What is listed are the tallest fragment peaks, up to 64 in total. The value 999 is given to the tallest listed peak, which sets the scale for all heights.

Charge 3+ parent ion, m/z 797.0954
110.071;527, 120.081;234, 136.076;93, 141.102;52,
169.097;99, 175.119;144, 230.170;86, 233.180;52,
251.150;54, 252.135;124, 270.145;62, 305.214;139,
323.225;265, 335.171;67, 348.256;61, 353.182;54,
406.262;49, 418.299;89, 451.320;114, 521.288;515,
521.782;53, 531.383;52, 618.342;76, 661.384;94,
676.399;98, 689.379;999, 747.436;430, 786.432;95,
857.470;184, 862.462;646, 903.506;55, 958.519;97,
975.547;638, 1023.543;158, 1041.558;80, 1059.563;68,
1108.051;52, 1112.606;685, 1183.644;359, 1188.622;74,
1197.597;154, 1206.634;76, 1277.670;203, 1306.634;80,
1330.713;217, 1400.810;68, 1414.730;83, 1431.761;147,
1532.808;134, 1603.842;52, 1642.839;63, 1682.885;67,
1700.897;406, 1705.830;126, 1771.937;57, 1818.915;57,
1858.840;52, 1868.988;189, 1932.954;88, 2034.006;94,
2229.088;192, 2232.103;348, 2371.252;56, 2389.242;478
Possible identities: {"(+304.21)-TDPAPATTFAHLDATTVLSR": 0.99}
Elemental formula: C99[13C]7H170N26[15N]2O34
Mass error: +1.4 ppm
Intensity explained: 73%
Bonds covered: 15 of 19
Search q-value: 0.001
Marked peaks: 110.071: imm. H, 120.081: imm. F, 141.102: int. PA-CO, 169.097: int. PA, 175.119: y1, 251.150: int. HL, 252.135: int. PAT-H2O, 270.145: int. PAT, 305.214: cleaved tag, 406.262: b1, 521.288: b2, 618.342: b3, 661.384: a4, 676.399: y6, 689.379: b4, 747.436: y7, 786.432: b5, 857.470: b6, 862.462: y8, 958.519: b7, 975.547: y9, 1041.558: b8-H2O, 1059.563: b8, 1112.606: y10, 1183.644: y11, 1188.622: b9-H2O, 1206.634: b9, 1277.670: b10, 1330.713: y12, 1414.730: b11, 1431.761: y13, 1532.808: y14, 1603.842: y15, 1642.839: b13, 1682.885: y16-H2O, 1700.897: y16, 1771.937: y17, 1868.988: y18

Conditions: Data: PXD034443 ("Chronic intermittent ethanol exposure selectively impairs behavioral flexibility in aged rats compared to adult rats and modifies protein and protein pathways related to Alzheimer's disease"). Sample organism: Rattus norvegicus. The sample was digested using trypsin. Source instrument: Q Exactive HF.